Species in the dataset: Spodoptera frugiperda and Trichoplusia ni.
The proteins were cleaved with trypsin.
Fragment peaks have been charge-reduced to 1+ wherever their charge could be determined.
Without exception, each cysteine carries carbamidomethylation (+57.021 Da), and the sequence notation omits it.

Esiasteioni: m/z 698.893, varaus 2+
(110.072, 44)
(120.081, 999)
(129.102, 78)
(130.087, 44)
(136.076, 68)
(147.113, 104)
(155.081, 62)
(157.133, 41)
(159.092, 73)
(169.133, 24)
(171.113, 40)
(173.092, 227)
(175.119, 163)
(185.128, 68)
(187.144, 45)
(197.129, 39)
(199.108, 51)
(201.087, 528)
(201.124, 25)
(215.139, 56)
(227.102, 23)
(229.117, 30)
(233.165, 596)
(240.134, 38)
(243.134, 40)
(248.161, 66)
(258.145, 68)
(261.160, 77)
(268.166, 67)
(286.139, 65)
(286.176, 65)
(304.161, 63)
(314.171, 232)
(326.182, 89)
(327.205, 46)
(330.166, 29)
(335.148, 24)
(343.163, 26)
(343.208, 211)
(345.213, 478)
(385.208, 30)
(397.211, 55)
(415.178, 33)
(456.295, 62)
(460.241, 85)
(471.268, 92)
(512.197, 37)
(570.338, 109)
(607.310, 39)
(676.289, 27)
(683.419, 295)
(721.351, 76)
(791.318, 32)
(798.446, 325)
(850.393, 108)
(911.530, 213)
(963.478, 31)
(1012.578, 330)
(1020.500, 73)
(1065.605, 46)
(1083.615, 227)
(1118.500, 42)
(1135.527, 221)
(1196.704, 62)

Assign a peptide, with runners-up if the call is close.
AELATLDLNLPAR (99%)

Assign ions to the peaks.
ion	m/z
y1	175.12
y3	343.21
y4	456.30
y5	570.34
y6	683.42
y7	798.45
y8	911.53
y9	1012.58
y10	1083.62
y11	1196.70
b2	201.09
b3	314.17
b4	385.21
y3-NH3	326.18
y10-H2O	1065.61
a2	173.09
a3	286.18
internal LA-CO	157.13
internal LA	185.13
internal TL-CO	187.14
internal TL-H2O	197.13
internal LD-CO	201.12
internal TL	215.14
internal LD	229.12
internal EL	243.13
internal TLD	330.17
internal DLN	343.16

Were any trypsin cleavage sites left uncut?
Count: 0.

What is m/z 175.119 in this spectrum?
m/z 175.119: y1, the last residue (R), charge 1+.

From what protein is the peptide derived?
Phosphatidylinositol 4-kinase beta (LOC118268102, A0A9R0EC43, Spodoptera frugiperda), residues 355 to 367; it is shared, with other genes numbering 1.

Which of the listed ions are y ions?
y1, y3, y4, y5, y6, y7, y8, y9, y10 and y11.